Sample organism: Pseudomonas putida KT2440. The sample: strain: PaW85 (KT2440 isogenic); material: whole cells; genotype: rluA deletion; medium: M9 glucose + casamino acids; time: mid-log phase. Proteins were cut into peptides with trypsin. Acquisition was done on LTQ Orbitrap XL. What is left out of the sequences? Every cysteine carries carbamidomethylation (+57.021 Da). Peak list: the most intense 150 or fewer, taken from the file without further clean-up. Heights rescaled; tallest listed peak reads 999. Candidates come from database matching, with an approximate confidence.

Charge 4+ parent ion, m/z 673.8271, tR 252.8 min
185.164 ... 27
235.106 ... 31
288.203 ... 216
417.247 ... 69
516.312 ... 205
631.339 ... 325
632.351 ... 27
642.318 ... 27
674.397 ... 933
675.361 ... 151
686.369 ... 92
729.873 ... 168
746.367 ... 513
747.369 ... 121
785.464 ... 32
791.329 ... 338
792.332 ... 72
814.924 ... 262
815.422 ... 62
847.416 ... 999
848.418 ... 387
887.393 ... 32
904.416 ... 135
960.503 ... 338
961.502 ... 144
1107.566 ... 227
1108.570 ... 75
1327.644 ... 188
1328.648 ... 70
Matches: {"DFKNDGNLFGGSIGYFLTDDVELR": "high, 90%"}
Mods: none
Calculated monoisotopic mass: 2691.2817 Da
Error: -0.9 ppm
Cleavages seen: 11 of 23
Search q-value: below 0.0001
Measured neutral mass: 2691.279 Da
Interpreted peaks: 288.20 y2, 417.25 y3, 516.31 y4, 631.34 y5, 746.37 y6, 847.42 y7, 960.50 y8, 1107.57 y9, 1327.64 y11, 791.33 b7, 904.42 b8, 887.39 b8-NH3, 235.11 a2, 747.37 y6 isotope, 792.33 b7 isotope, 848.42 y7 isotope, 961.50 y8 isotope, 1108.57 y9 isotope, 1328.65 y11 isotope